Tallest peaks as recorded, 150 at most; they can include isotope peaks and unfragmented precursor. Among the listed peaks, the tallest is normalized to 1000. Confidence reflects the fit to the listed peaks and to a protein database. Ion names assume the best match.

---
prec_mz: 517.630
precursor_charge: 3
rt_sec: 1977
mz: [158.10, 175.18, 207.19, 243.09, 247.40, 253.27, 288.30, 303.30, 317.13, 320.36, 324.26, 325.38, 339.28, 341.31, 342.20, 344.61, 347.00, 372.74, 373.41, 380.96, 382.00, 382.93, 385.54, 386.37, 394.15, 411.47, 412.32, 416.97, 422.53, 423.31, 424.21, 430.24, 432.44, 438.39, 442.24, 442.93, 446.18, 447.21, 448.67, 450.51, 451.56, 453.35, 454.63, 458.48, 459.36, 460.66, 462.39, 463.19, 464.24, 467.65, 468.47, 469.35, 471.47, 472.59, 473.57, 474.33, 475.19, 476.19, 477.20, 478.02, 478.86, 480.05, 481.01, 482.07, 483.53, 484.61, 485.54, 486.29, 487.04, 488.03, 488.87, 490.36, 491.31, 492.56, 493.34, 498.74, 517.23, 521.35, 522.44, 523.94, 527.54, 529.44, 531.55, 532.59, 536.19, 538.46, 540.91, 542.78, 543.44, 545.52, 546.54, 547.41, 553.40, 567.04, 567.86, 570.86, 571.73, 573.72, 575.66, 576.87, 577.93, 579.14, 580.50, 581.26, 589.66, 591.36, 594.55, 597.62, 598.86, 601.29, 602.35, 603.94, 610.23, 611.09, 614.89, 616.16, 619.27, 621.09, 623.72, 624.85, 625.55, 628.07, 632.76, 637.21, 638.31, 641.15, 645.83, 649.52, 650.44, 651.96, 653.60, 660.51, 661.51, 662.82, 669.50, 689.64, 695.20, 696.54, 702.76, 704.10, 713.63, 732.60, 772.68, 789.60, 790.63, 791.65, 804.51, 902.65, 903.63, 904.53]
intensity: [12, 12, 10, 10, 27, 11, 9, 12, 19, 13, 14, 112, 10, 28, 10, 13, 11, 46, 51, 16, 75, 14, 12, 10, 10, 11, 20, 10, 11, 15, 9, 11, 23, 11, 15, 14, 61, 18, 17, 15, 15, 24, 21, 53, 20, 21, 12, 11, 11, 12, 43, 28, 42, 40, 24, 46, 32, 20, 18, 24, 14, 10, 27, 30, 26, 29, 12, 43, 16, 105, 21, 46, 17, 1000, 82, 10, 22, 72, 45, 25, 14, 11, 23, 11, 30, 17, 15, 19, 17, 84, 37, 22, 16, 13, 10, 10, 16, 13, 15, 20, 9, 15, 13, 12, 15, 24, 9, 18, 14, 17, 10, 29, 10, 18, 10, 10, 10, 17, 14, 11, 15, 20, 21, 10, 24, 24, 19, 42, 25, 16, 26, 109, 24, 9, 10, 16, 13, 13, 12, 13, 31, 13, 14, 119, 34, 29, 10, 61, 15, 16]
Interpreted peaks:
mz,ion
458.48,y4
545.52,y5 +S
660.51,y6 +D
789.60,y7 +E
902.65,y8 +L
641.15,y11 2+ +IHK
521.35,b4
649.52,b5 +K
325.38,b5 2+
382.00,b6 2+ +L
459.36,y4 isotope
546.54,y5 isotope
661.51,y6 isotope
790.63,y7 isotope
903.63,y8 isotope
Rank 1: NRIHKLEDSGIIR
Estimated confidence: secure
Formula: C66H115N23O20 | Monoisotopic mass: 1549.8689 Da | Explained intensity: 20% | Bonds covered: 7 of 12 | Precursor neutral mass: 1549.868 Da | Residues the ladder does not order: N1-R2, I3-H4, G10-R13

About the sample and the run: The sample originates from Haloferax volcanii. The study maps the protein-protein interaction network of archaeal translation initiation factors and RNA polymerase subunits in Haloferax volcanii. N-terminally His6-tagged baits were overproduced in deletion or wild-type strains, affinity isolated under high salt, and co-isolated proteins identified by LC-MS/MS, with DHFR-overproducing and empty-vector strains as negative controls, in three biological replicates. Sample details: material: cytoplasmic extract, nickel affinity eluate; extract: His6-tag co-affinity isolation, tryptic digest. Proteins were subjected to digestion with trypsin. Tandem mass spectra were obtained on LTQ Orbitrap Velos by means of CID fragmentation. Fragment masses are of low resolution, good to about 0.5 m/z.